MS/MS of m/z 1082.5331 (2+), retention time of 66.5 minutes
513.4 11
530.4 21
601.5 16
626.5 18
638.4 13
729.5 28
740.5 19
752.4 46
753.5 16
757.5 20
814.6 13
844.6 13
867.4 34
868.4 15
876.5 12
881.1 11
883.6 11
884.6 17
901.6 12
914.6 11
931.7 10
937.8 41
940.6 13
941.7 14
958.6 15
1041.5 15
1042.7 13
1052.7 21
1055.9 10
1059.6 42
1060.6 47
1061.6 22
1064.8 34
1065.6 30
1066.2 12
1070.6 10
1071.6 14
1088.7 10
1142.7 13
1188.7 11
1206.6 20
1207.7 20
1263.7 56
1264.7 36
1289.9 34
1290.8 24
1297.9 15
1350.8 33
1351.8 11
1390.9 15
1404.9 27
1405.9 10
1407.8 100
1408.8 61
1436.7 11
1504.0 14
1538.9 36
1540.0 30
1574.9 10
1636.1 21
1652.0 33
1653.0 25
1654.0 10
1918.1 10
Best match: VSNLVLMGSGEPLDNFENTK
Assignment confidence: probable
Competing matches: none in contention
Error: -0.1 ppm
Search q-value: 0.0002
From protein: Probable dual-specificity RNA methyltransferase RlmN (rlmN, Q182S0)
Taxon: Clostridioides difficile
Neutral mass: 2163.052 Da
Ion assignments: 513.4 is b5; 626.5 is b6; 638.4 is y5; 729.5 is a7; 740.5 is b7-NH3; 752.4 is y6; 753.5 is y6 M+1; 757.5 is b7; 814.6 is b8; 867.4 is y7; 868.4 is y7 M+1; 883.6 is b9-H2O; 884.6 is b9-NH3; 901.6 is b9; 940.6 is b10-H2O; 941.7 is b10-NH3; 958.6 is b10; 1059.6 is y9-H2O or a11; 1060.6 is y9-NH3; 1061.6 is y9-NH3 M+1; 1070.6 is b11-NH3; 1188.7 is y10-H2O; 1206.6 is y10; 1263.7 is y11; 1264.7 is y11 M+1; 1297.9 is b13; 1350.8 is y12; 1351.8 is y12 M+1; 1407.8 is y13; 1408.8 is y13 M+1; 1538.9 is y14; 1540.0 is y14 M+1; 1652.0 is y15; 1653.0 is y15 M+1

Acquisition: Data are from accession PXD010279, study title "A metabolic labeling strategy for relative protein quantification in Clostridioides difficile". The sample is from Clostridioides difficile 630. The study establishes 15N metabolic labeling for relative protein quantification in Clostridioides difficile 630Δerm. Cytosolic proteomes of cells grown in complex medium (BHI) and two minimal media (CDMM, CDCM), harvested in late exponential and early stationary phase in biological triplicates, were spiked with a 15N-labelled heavy standard and compared with label-free quantification (NSAF, LFQ). The proteins were cleaved with trypsin. Acquisition details: instrument LTQ Orbitrap Velos, fragmentation CID. MS2 resolution: low (0.5 m/z tolerance).